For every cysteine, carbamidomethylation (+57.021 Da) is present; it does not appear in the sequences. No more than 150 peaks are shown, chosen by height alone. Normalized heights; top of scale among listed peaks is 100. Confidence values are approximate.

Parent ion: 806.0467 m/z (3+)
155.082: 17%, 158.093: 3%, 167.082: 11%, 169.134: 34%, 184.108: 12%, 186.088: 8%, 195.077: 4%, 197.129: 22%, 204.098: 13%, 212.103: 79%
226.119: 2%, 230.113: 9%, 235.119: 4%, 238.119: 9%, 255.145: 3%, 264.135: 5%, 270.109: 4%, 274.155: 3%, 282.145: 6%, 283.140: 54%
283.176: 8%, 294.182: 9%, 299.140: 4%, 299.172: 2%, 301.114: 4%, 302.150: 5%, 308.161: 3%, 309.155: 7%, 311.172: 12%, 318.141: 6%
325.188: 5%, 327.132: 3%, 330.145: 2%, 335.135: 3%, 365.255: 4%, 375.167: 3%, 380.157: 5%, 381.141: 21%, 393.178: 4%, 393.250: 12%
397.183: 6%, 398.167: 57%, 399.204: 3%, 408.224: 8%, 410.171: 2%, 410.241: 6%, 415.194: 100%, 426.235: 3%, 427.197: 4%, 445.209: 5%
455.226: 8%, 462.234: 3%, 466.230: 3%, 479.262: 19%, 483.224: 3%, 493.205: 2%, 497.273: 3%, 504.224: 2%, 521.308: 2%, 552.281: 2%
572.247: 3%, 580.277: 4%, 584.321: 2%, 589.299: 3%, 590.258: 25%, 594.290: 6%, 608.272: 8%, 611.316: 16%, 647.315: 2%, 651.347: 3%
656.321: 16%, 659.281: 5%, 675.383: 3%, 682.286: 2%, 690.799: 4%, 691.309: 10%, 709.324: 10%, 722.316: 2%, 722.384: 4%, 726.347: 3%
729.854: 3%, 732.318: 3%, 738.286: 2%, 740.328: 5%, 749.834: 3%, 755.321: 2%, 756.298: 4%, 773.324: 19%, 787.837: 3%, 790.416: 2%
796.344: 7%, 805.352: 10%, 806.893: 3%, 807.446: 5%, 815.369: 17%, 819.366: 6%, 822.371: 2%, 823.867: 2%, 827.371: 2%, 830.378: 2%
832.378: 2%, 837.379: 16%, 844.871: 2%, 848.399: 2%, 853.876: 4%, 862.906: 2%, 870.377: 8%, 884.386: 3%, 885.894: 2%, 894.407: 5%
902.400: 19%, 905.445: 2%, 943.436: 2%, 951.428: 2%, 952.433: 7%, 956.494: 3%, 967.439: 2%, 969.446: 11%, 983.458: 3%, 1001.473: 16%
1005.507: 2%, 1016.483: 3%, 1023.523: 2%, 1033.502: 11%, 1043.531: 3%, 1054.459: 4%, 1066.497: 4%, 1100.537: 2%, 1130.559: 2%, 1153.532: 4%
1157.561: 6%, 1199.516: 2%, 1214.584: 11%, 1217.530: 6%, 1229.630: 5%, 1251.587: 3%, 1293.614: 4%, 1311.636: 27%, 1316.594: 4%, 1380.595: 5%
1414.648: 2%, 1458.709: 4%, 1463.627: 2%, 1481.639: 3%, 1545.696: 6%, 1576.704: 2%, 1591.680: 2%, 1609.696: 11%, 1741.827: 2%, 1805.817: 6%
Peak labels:
204.098	y2
318.141	y3
415.194	y4
611.316	y6
155.082	b2
270.109	b3
327.132	b4
455.226	b5
659.281	b7
330.145	b7++
773.324	b8
870.377	b9
967.439	b10
1054.459	b11
1217.530	b12
1380.595	b13
690.799	b13++
1481.639	b14
1609.696	b15
853.876	b16++
1805.817	b17
1001.473	b19++
186.088	y2-H2O
301.114	y3-NH3
397.183	y4-H2O
398.167	y4-NH3
594.290	y6-NH3
790.416	y8-NH3
709.324	b8-CH4SO
755.321	b8-H2O
756.298	b8-NH3
1153.532	b12-CH4SO
1199.516	b12-H2O
1316.594	b13-CH4SO
682.286	b13-NH3++
1463.627	b14-H2O
732.318	b14-H2O++
1545.696	b15-CH4SO
1591.680	b15-H2O
796.344	b15-H2O++
844.871	b16-H2O++
1741.827	b17-CH4SO
894.407	b17-H2O++
264.135	internal PPS-H2O
282.145	internal PPS
283.140	internal PNA
294.182	internal PVP
309.155	internal NPP
311.172	internal VPN
325.188	internal QPV
375.167	internal YTQ-H2O
393.178	internal YTQ
393.250	internal PVPV
408.224	internal PVPN
426.235	internal TQPV
445.209	internal PPSY
479.262	internal PVPNA
608.272	internal PPSYY
740.328	internal PSYYTQ
Proposed sequence: GPDGKGM[Oxidation]NPPSYYTQPVPVPNAN
Est. probability: 0.99
Competing matches: none found
Calculated mass: 2415.1165 Da
Species: Mus musculus
Neutral mass: 2415.118 Da

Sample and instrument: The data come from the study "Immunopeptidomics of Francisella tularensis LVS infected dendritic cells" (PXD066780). The peptides went into the measurement without being digested by a protease. Spectra from Q Exactive.